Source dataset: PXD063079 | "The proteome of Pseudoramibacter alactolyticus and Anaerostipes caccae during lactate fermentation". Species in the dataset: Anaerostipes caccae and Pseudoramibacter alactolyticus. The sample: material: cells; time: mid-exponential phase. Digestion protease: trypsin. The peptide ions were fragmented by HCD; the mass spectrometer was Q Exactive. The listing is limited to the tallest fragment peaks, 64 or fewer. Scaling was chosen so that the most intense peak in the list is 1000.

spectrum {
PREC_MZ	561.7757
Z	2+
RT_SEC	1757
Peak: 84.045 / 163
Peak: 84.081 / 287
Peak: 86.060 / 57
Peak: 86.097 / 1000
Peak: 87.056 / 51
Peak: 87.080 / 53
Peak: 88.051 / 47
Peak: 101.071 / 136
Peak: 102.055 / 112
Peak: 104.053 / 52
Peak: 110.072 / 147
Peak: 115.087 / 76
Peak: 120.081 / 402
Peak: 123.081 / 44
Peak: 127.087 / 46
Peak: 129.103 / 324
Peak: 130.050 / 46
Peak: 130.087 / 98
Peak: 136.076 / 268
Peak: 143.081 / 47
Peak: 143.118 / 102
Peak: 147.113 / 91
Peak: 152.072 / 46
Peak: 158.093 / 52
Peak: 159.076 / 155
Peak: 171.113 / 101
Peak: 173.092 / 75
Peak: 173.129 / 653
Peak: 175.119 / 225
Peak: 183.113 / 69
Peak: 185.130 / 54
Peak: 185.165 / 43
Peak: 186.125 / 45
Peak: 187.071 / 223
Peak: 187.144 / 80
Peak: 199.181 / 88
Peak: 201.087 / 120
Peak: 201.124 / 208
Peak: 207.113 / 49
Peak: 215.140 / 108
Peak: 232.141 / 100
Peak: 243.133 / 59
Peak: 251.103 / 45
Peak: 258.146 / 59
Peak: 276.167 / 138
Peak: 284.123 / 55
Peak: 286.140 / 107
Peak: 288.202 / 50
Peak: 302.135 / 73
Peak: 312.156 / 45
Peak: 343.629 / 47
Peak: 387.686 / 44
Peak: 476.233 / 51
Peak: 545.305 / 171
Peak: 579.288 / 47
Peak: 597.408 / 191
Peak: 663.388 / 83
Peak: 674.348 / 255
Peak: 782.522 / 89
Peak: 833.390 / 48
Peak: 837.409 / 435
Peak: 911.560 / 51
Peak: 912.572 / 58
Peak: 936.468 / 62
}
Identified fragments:
- y1 +R, 175.119
- y2 +G, 232.141
- y5 +ALE, 545.305
- y6 +E, 674.348
- y7 +Y, 837.409
- b2 +DA, 187.071
- b3 +V, 286.140
- y1-NH3, 158.093
- a2, 159.076
- a3, 258.146
- imm(E-H2O), 84.045
- imm(L/I), 86.097
- imm(E), 102.055
- imm(Y), 136.076
Call: DAVYEALEGR
Estimated probability: 99%
Other candidates: none in contention
Modified residues: none | Backbone bonds with an ion: 6 of 9 | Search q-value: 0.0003 | From protein: Biotin carboxylase (accC, B0MI45) | Taxon: Anaerostipes caccae | Measured neutral mass: 1121.537 Da